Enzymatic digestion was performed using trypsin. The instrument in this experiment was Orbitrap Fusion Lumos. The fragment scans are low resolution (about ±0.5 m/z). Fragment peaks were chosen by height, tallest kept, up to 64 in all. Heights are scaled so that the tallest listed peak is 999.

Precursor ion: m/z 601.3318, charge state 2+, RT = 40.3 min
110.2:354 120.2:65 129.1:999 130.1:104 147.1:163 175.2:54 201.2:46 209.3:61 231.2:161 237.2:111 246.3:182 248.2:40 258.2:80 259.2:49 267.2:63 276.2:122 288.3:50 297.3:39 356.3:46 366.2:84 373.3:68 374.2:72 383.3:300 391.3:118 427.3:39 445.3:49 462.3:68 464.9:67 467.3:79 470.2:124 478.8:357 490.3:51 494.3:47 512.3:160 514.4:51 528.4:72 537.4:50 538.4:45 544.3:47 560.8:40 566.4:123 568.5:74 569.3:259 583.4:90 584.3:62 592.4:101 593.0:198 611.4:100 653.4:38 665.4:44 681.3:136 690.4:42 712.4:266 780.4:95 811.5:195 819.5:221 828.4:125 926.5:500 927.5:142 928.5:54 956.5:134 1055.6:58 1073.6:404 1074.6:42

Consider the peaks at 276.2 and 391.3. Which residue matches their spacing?
The residue mass of aspartate (D) is 115.0, which matches the gap of 115.1.

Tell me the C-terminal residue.
K, that is, lysine.

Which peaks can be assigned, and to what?
y1-H2O = 129.1 | y8 = 926.5 | y9 = 1073.6 | b8 2+ = 478.8 | H immonium = 110.2 | y3 = 383.3 | y6 = 712.4 | b7 = 819.5 | y7 = 811.5 | y2 = 246.3 | y1 = 147.1 | y4 = 512.3 | y8 isotope = 927.5 | b8 = 956.5 | b2 = 276.2 | b3 = 391.3 | p-H2O 2+ = 592.4 | y5 = 611.4 | y3-NH3 = 366.2 | b2-H2O = 258.2 | b3-NH3 = 374.2 | a4 = 462.3 | b3-H2O = 373.3 | F immonium = 120.2 | b4 = 490.3 | y9 2+ = 537.4 | y4-H2O = 494.3 | y9 isotope = 1074.6 | b6 = 690.4 | a2 = 248.2

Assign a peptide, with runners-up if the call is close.
KFDVTVEHVK
Estimated probability: 99%

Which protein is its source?
Uncharacterized protein (SPN3US_0115, G5DEK8), residues 190 to 199.

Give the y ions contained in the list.
y1, y2, y3, y4, y5, y6, y7, y8 and y9.

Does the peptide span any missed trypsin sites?
n = 1; after K1.